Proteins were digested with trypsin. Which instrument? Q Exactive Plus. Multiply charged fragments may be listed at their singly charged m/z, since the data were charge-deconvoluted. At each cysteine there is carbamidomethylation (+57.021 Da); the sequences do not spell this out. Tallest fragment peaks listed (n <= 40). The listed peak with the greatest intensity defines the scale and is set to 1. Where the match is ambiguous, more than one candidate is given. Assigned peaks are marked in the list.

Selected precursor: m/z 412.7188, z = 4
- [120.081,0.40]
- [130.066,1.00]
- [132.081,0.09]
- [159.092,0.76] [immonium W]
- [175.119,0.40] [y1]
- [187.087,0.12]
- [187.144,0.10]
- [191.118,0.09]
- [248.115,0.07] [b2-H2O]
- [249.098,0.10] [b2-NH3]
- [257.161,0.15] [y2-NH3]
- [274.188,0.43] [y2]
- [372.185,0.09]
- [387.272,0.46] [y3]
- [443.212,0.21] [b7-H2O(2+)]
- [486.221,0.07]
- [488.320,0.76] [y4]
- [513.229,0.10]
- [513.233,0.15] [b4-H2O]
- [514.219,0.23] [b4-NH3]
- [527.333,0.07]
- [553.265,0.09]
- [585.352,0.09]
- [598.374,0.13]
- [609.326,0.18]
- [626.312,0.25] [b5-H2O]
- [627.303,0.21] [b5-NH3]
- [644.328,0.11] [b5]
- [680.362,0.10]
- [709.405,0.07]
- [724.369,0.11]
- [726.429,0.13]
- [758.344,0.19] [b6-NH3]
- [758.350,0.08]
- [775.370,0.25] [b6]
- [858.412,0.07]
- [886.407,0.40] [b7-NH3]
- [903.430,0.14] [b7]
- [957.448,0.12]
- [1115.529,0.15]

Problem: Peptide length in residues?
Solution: A total of 13 residues.

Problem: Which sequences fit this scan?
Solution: QHQHLMQAWTIVR, 99%